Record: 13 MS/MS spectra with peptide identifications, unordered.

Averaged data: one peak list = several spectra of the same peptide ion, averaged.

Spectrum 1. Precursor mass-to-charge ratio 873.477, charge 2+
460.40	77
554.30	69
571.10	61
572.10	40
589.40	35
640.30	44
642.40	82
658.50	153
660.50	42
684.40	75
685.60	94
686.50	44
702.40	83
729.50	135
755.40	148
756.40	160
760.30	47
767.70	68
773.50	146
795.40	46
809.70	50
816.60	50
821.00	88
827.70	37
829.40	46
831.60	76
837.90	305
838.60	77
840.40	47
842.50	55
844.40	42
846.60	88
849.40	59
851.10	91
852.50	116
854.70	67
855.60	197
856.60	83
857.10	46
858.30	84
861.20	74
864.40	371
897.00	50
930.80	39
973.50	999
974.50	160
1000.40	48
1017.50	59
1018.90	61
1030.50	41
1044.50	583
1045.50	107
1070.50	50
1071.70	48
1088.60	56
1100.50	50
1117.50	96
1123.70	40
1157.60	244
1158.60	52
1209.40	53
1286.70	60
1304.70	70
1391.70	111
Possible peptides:
#1 QLLSFIAPFAPTPESK [0.99]
Formula: C83H128N18O23
From protein: NADPH--cytochrome P450 reductase (ccr1, P36587)
Residues: 371-386
Stretches of unproven order: Q1-L3, P8-F9, P11-K16
Assignments:
b(5): 589.40
y(6)-18: 640.30
y(6): 658.50
b(6)-18: 684.40
b(6): 702.40
y(7): 729.50
b(7)-18: 755.40
b(7)-17: 756.40
b(7): 773.50
a(8): 842.50
b(8)-18: 852.50
precursor-18(2+): 864.40
y(9): 973.50
y(9) M+1: 974.50
b(9): 1017.50
y(10): 1044.50
y(10) M+1: 1045.50
b(10)-18: 1070.50
b(10): 1088.60
y(11): 1157.60
y(11) M+1: 1158.60
y(12): 1304.70
y(13): 1391.70

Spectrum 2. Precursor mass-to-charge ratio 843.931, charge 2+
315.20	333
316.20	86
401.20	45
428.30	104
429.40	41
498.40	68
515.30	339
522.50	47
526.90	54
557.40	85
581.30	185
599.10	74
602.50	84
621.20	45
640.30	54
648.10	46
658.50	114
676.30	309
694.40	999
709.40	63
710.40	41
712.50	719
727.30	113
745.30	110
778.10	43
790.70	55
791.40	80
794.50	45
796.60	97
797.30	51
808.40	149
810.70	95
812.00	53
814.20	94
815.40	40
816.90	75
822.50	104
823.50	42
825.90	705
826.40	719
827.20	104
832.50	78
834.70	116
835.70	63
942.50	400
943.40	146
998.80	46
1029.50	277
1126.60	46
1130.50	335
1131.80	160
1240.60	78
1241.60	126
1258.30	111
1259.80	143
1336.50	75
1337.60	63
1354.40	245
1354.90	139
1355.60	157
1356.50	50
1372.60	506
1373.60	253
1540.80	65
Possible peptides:
#1 LSDIQTSSPSQDIPAK [0.99]
Formula: C71H119N19O28
From protein: Uncharacterized protein C167.05 (SPAC167.05, P87132)
Residues: 240-255
Stretches of unproven order: L1-Q5, P9-D12, P14-A15
Assignments:
y(3): 315.20
a(4): 401.20
y(4): 428.30
y(10)(2+): 515.30
b(5): 557.40
b(6)-18: 640.30
b(6): 658.50
b(7)-18: 727.30
b(7): 745.30
b(8)-18: 814.20
b(8): 832.50
precursor-18(2+): 834.70
y(9): 942.50
y(9) M+1: 943.40
y(10): 1029.50
b(11)-18: 1126.60
y(11): 1130.50
y(12)-18: 1240.60
b(12)-18 or y(12)-17: 1241.60
b(12): 1259.80
b(13): 1372.60
b(13) M+1: 1373.60
b(15): 1540.80

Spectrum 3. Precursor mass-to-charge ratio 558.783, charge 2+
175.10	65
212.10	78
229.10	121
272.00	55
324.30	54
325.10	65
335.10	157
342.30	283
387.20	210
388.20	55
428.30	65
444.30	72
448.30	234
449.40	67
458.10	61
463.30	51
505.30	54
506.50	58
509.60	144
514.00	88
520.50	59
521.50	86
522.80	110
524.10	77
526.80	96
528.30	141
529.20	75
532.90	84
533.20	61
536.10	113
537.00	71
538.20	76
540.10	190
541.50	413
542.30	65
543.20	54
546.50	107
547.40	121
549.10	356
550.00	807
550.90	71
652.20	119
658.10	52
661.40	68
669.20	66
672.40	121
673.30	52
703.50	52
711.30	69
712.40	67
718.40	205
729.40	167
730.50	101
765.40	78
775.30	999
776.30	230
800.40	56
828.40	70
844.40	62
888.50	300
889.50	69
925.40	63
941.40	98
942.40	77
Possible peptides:
#1 NNLGGNVIC(cam)R [0.99]
Formula: C44H77N17O15S
From protein: Small ribosomal subunit protein uS8m (mrps8, O74956)
Residues: 141-150
Stretches of unproven order: none
Assignments:
y(1): 175.10
b(2)-17: 212.10
b(2): 229.10
b(3)-18: 324.30
b(3)-17: 325.10
y(2): 335.10
b(3): 342.30
a(5): 428.30
y(3): 448.30
y(3) M+1: 449.40
y(4): 547.40
precursor-18(2+): 550.00
b(7)-17: 652.20
y(5): 661.40
y(6): 718.40
b(8)-17: 765.40
y(7): 775.30
y(7) M+1: 776.30
y(8): 888.50
y(8) M+1: 889.50
b(9)-17: 925.40

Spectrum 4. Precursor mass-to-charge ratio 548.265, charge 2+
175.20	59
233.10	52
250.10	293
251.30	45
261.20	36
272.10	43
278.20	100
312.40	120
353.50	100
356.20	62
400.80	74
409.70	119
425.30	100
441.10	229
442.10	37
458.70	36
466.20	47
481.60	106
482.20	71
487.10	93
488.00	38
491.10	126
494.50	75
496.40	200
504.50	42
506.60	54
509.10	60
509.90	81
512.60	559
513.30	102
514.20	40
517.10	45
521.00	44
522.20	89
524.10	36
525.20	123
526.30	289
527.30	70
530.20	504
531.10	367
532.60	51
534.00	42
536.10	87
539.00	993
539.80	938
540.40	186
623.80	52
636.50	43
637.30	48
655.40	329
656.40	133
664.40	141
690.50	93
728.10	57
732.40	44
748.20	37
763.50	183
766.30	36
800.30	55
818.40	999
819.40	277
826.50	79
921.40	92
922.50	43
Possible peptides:
#1 NYYETIHR [0.99]
Formula: C49H70N14O15
From protein: Pre-mRNA-splicing factor cwf22 (cwf22, Q9P6R9)
Residues: 488-495
Stretches of unproven order: N1-Y2, I6-H7
Assignments:
y(1): 175.20
a(2): 250.10
b(2)-17: 261.20
b(2): 278.20
y(6)(2+): 409.70
y(3): 425.30
b(3): 441.10
b(3) M+1: 442.10
y(4): 526.30
y(4) M+1: 527.30
precursor-18(2+): 539.00
y(5)-18: 637.30
y(5): 655.40
y(5) M+1: 656.40
b(6)-18: 766.30
y(6): 818.40
y(6) M+1: 819.40
b(7): 921.40
b(7) M+1: 922.50

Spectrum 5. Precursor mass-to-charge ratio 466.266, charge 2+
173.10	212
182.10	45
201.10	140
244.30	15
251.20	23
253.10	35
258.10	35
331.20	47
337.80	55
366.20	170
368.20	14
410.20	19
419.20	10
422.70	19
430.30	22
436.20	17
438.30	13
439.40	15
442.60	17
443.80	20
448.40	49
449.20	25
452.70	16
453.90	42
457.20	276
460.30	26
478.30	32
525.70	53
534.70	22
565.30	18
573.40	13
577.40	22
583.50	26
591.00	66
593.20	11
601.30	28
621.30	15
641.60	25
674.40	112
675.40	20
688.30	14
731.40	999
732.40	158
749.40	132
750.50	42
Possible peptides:
#1 SLGPVFSPK [0.99]
Formula: C44H70N10O12
From protein: Dolichyl-diphosphooligosaccharide--protein glycosyltransferase subunit wbp1 (wbp1, O59866)
Residues: 81-89
Stretches of unproven order: S1-L2, S7-K9
Assignments:
a(2): 173.10
b(2): 201.10
b(3): 258.10
y(3): 331.20
y(6)(2+): 337.80
y(7)(2+): 366.20
precursor-18(2+): 457.20
y(4)-18: 460.30
y(4): 478.30
y(5): 577.40
b(6): 601.30
y(6): 674.40
y(6) M+1: 675.40
y(7): 731.40
y(7) M+1: 732.40

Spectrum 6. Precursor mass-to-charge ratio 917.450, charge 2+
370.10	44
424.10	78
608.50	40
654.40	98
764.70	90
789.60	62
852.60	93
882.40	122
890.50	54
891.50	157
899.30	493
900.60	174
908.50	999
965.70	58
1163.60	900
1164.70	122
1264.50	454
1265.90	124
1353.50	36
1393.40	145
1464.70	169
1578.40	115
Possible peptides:
#1 QQLAETPTNSGSSSALSR [0.90]
Formula: C73H124N24O31
From protein: Glycerophosphocholine acyltransferase 1 (gpc1, O94673)
Residues: 386-403
Stretches of unproven order: P7-S10, G11-R18
Assignments:
b(3): 370.10
b(4)-17: 424.10
b(6)-17: 654.40
y(8): 764.70
y(16)(2+): 789.60
b(8)-17: 852.60
precursor-18(2+): 908.50
y(12): 1163.60
y(12) M+1: 1164.70
y(13): 1264.50
y(14): 1393.40
y(15): 1464.70

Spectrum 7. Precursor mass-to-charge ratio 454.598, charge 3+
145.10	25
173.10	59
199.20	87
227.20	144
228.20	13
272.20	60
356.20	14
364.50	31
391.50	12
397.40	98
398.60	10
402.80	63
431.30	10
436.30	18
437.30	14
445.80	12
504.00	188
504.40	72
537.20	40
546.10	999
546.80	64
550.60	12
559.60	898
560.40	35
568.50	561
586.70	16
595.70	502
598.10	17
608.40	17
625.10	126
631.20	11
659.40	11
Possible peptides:
#1 LLEPLHDLVANK [0.99]
Formula: C62H104N16O18
From protein: Inclusion body clearance protein IML2 (SPBC83.16c, O94699)
Residues: 377-388
Stretches of unproven order: P4-K12
Assignments:
a(2): 199.20
b(2): 227.20
y(9)(2+): 504.00
y(10)(2+): 568.50
y(11)(2+): 625.10

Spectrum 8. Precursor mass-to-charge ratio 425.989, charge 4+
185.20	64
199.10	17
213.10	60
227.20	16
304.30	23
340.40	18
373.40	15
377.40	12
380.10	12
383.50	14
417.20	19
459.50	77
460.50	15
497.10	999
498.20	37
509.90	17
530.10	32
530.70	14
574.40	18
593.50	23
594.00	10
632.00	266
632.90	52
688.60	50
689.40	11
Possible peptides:
#1 LVIIDEVHLLHDER [0.99]
Formula: C76H125N21O23
From protein: Pre-mRNA-splicing factor brr2 (brr2, Q9UT24)
Residues: 650-663
Stretches of unproven order: D5-D12, E13-R14
Assignments:
a(2): 185.20
b(2): 213.10
y(2): 304.30
y(11)(3+): 459.50
y(12)(3+): 497.10
y(13)(3+): 530.10
y(10)(2+): 632.00
y(11)(2+): 688.60

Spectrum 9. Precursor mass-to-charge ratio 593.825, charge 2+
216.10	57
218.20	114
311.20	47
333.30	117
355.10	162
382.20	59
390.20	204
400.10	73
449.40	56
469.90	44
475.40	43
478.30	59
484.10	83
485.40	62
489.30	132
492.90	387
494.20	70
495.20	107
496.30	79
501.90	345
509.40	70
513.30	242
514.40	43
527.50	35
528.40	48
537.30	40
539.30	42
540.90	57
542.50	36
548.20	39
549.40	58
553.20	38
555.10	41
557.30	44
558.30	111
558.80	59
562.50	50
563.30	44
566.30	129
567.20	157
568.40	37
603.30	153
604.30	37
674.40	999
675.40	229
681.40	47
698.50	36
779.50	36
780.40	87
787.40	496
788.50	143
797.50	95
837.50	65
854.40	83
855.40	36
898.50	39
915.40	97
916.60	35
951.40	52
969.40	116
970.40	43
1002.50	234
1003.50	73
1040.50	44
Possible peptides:
#1 LASQLANVGDAK [0.99]
Formula: C50H87N15O18
From protein: Homocysteine synthase (met17, O13326)
Residues: 366-377
Stretches of unproven order: none
Assignments:
y(2): 218.20
y(3): 333.30
b(4)-18: 382.20
y(4): 390.20
b(4): 400.10
a(5): 485.40
y(5): 489.30
y(10)-18(2+): 492.90
b(5)-18: 495.20
y(10)(2+): 501.90
b(5): 513.30
b(5) M+1: 514.40
y(11)(2+): 537.30
b(6)-18: 566.30
b(6)-17: 567.20
y(6): 603.30
y(6) M+1: 604.30
y(7): 674.40
y(7) M+1: 675.40
b(7)-17: 681.40
b(7): 698.50
b(8)-18: 779.50
b(8)-17: 780.40
y(8): 787.40
y(8) M+1: 788.50
b(8): 797.50
b(9)-17: 837.50
b(9): 854.40
b(9) M+1: 855.40
y(9)-17: 898.50
y(9): 915.40
y(9) M+1: 916.60
b(10)-18: 951.40
b(10): 969.40
b(10) M+1: 970.40
y(10): 1002.50
y(10) M+1: 1003.50
b(11): 1040.50

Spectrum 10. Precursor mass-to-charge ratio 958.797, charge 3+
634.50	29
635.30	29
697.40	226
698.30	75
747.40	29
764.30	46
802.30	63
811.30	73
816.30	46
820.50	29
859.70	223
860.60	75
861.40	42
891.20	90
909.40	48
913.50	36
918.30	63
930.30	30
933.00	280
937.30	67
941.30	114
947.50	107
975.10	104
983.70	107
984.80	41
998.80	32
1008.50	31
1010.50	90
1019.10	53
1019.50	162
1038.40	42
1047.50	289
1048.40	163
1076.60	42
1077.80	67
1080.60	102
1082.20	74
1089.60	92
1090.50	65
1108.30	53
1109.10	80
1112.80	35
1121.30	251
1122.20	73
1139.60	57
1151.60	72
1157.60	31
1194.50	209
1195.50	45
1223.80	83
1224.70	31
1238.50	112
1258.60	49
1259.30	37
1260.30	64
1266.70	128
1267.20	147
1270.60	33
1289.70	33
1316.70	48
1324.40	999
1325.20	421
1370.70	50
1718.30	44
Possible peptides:
#1 NIDGSFFGATFPHLFFESYPELNPK [0.99]
Formula: C138H188N30O38
From protein: Casein kinase II subunit beta-2 (ckb2, O94281)
Residues: 183-207
Stretches of unproven order: N1-I2, P12-L14, S18-Y19, P20-L22, N23-K25
Assignments:
y(6): 697.40
y(6) M+1: 698.30
b(7)-17: 764.30
y(14)(2+): 859.70
b(16)-18(2+): 891.20
b(9): 909.40
y(15)(2+): 933.00
y(8): 947.50
y(16)(2+): 983.70
b(10): 1010.50
y(17)(2+): 1019.50
y(18)(2+): 1047.50
y(9): 1076.60
b(19)-18(2+): 1080.60
b(19)(2+): 1089.60
y(19)(2+): 1121.30
b(11)-18: 1139.60
b(11): 1157.60
y(20)(2+): 1194.50
y(10): 1223.80
y(10) M+1: 1224.70
y(21)(2+): 1238.50
b(22)(2+): 1259.30
y(22)(2+): 1266.70
y(23)(2+): 1324.40
y(11): 1370.70

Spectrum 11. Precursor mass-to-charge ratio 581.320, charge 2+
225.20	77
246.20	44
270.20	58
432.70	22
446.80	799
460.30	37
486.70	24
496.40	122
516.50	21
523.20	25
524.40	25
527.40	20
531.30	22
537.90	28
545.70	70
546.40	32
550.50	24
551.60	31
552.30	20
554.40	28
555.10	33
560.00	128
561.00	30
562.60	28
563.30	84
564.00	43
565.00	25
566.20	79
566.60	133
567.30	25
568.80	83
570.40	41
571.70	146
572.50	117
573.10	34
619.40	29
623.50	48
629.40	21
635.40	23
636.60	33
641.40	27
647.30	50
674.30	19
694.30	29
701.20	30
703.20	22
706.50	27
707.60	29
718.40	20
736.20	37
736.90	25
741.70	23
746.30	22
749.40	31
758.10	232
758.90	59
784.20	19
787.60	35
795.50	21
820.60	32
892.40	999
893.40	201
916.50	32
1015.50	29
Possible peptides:
#1 LGVPC(cam)FIEVK [0.99]
Formula: C54H88N12O14S
From protein: S-adenosyl-L-methionine-dependent tRNA 4-demethylwyosine synthase (tyw1, O59761)
Residues: 535-544
Stretches of unproven order: L1-G2
Assignments:
y(2): 246.20
b(3): 270.20
y(7)(2+): 446.80
y(8)(2+): 496.40
b(5): 527.40
y(5): 635.40
b(6): 674.30
b(7): 787.60
y(6): 795.50
y(7): 892.40
y(7) M+1: 893.40
b(8): 916.50
b(9): 1015.50

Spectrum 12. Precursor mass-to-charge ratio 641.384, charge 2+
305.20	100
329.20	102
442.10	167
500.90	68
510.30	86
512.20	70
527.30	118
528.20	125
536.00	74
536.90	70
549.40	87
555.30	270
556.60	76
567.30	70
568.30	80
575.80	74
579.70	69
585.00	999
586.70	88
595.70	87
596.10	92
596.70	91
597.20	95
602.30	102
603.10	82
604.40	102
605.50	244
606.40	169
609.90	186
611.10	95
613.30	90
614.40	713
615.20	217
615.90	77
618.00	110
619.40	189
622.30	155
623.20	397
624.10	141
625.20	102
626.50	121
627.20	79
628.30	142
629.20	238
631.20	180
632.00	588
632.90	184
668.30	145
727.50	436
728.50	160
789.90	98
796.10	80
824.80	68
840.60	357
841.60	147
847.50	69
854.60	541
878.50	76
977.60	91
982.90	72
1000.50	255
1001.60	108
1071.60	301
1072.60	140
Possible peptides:
#1 LPAC(cam)LLPLVGTK [0.99]
Formula: C59H104N14O15S
From protein: Aspartate--tRNA ligase, mitochondrial (msd1, O94242)
Residues: 6-17
Stretches of unproven order: P7-L8, G10-K12
Assignments:
y(3): 305.20
b(4): 442.10
y(9)(2+): 500.90
a(5): 527.30
b(5): 555.30
y(11)-18(2+): 575.80
y(11)(2+): 585.00
y(6): 614.40
precursor-18(2+): 632.00
b(6): 668.30
y(7): 727.50
y(7) M+1: 728.50
y(8): 840.60
y(8) M+1: 841.60
b(8): 878.50
b(9): 977.60
y(9): 1000.50
y(9) M+1: 1001.60
y(10): 1071.60
y(10) M+1: 1072.60

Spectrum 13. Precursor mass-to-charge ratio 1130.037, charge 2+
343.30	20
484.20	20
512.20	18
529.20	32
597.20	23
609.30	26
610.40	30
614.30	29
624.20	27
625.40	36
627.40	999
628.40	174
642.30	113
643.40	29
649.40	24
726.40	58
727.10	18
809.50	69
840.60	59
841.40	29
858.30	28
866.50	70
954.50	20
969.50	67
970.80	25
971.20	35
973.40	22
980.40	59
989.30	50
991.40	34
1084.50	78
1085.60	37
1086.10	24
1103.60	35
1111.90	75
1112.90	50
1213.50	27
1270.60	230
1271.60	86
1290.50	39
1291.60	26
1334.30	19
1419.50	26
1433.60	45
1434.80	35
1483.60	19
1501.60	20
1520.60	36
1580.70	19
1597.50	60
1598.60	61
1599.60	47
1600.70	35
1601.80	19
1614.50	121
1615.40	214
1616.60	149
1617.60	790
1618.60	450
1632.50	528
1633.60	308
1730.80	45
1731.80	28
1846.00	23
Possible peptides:
#1 LWNDLPSYGEDENVPQNIR [0.99]
Formula: C99H147N27O34
From protein: Squalene synthase (erg9, P36596)
Residues: 18-36
Stretches of unproven order: L1-W2, N3-D4, P15-R19
Assignments:
b(4): 529.20
y(5)-18: 609.30
y(5)-17: 610.40
a(5): 614.30
b(5)-18: 624.20
b(5)-17: 625.40
y(5): 627.40
y(5) M+1: 628.40
b(5): 642.30
b(5) M+1: 643.40
y(6): 726.40
y(7): 840.60
y(7) M+1: 841.40
y(8): 969.50
y(17)(2+): 980.40
b(8): 989.30
y(9): 1084.50
y(9) M+1: 1085.60
y(10): 1213.50
y(11): 1270.60
y(11) M+1: 1271.60
b(11): 1290.50
b(11) M+1: 1291.60
b(12): 1419.50
y(12): 1433.60
y(13): 1520.60
y(14): 1617.60
y(14) M+1: 1618.60
b(14): 1632.50
b(14) M+1: 1633.60
y(15): 1730.80
y(15) M+1: 1731.80

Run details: Sample source (organism): Schizosaccharomyces pombe. Peptide fragmentation: CID. Expect fragment mass errors of up to 0.5 m/z.